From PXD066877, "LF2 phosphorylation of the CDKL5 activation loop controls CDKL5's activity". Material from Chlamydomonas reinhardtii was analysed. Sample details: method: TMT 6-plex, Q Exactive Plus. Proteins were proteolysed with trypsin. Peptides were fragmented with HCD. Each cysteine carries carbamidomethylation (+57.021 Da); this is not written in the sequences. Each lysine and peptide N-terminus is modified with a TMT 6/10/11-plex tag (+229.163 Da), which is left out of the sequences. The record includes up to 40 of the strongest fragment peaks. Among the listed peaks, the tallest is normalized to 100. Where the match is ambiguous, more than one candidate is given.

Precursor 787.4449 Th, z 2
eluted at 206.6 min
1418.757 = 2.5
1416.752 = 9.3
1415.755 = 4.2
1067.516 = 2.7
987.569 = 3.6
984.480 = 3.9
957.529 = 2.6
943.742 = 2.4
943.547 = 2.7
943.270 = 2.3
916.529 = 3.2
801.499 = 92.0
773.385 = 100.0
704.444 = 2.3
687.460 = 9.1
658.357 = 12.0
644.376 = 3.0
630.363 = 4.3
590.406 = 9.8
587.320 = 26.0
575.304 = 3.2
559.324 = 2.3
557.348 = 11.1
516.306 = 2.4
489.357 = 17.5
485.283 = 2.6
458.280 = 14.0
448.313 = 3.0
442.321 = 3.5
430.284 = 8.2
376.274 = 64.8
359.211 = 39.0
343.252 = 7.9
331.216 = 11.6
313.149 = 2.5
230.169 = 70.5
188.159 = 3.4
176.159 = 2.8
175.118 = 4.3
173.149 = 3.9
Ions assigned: 376.274 [y(1)] | 489.357 [y(2)] | 590.406 [y(3)] | 704.444 [y(4)] | 801.499 [y(5)] | 916.529 [y(6)] | 987.569 [y(7)] | 359.211 [b(1)] | 458.280 [b(2)] | 587.320 [b(3)] | 658.357 [b(4)] | 773.385 [b(5)] | 984.480 [b(7)] | 485.283 [y(7)-H2O²⁺] | 1067.516 [b(8)-H2O] | 331.216 [a(1)] | 430.284 [a(2)] | 559.324 [a(3)] | 630.363 [a(4)] | 313.149 [internal-PNT] | 230.169 [cleaved tag]
Ranked matches:
- EVEADPNTIK (confidence 99%)
Chemical formula: C63[13C]8H118N14[15N]2O23 | Share of listed intensity explained: 85% | Organism: Chlamydomonas reinhardtii | Observed mass: 1572.875 Da